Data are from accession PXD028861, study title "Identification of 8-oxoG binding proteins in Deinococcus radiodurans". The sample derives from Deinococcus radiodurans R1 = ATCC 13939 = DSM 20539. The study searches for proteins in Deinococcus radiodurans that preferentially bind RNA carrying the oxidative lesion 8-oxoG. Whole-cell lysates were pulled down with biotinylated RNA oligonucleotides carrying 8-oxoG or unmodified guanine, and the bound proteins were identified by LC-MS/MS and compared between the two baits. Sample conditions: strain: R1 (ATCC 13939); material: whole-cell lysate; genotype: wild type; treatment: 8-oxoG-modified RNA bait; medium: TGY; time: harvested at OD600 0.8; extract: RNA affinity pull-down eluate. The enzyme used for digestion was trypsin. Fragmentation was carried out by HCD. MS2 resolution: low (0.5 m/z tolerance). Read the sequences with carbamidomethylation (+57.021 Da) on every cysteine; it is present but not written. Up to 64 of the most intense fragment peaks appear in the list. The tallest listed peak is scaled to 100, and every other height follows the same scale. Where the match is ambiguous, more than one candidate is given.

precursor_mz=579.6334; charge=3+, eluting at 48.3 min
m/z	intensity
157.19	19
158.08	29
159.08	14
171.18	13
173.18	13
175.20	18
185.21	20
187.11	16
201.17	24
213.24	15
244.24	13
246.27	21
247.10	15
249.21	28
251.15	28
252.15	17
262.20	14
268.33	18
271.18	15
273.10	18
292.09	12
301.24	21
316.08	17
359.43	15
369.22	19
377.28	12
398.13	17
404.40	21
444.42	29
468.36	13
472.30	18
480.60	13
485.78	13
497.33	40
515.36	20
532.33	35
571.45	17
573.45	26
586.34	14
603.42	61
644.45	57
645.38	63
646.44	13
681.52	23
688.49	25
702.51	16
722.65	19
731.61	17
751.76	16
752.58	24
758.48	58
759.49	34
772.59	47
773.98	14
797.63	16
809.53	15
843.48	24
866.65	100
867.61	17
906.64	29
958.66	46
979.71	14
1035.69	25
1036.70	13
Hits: {"HYDTQLIGGAALHQGR": "near certain, 99%"}
Formula: C75H117N25O23
Monoisotopic mass: 1735.8754 Da
Matched intensity: 32%
Backbone bonds with an ion: 9 of 15
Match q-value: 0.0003
Source protein: Protein translocase subunit SecA (secA, Q9RWU0)
Protein positions: 81-96
Organism: Deinococcus radiodurans
Order taken from the database: H1-Y2, D3-Q5, A11-L12, H13-G15
Fragment annotation:
866.65: y9
645.38: b5
758.48: b6
497.33: y4
759.49: b6 isotope
249.21: y4 2+
752.58: y7
681.52: y6
301.24: b2
157.19: y1-H2O
175.20: y1
867.61: y9 isotope
809.53: y8
979.71: y10
646.44: b5 isotope